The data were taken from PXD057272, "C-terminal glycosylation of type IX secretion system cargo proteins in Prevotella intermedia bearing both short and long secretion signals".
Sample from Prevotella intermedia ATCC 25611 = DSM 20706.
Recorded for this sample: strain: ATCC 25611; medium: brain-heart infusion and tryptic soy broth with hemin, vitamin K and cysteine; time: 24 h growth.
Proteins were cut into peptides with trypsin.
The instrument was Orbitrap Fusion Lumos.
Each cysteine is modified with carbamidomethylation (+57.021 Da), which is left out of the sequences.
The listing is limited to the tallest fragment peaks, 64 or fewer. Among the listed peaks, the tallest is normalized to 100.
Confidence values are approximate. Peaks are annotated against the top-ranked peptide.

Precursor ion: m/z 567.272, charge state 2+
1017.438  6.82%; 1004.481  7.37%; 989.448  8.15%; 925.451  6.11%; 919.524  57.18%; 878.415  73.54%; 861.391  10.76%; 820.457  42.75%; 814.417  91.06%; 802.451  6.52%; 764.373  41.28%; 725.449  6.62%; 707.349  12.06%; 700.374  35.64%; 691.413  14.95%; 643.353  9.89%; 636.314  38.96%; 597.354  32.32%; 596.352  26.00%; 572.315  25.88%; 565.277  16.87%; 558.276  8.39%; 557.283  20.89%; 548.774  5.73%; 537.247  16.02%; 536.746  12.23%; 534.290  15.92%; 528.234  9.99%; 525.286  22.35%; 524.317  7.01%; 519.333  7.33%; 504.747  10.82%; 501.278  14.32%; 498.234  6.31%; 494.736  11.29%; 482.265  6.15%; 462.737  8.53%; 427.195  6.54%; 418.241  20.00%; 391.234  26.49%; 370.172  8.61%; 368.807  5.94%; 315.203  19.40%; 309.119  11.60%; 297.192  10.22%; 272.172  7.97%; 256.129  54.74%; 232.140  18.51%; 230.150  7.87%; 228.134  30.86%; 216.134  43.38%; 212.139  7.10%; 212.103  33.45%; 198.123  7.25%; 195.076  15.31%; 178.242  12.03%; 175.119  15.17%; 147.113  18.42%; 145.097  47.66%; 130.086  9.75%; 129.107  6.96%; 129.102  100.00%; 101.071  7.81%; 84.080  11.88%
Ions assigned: Imm-Q at 101.07, y1 at 175.12, a2 at 228.13, y2 at 232.14, b2 at 256.13, b3 at 370.17, y4 at 418.24, b4 at 427.20, y10-18^2 at 494.74, b5 at 498.23, y5-64 at 501.28, y5 at 565.28, y6-64 at 572.32, y6 at 636.31, y7-64 at 643.35, y8-64 at 700.37, y7 at 707.35, y8 at 764.37, y9-64 at 814.42, y9-17 at 861.39, y9 at 878.42, y10-17 at 989.45
Top candidate: [+26.0157]-TQNGAAM[+15.9949]SVGR - probable
Share of listed intensity explained: 42%
Measured neutral mass: 1132.529 Da
Stretches of unproven order: T1-Q2, S8-V9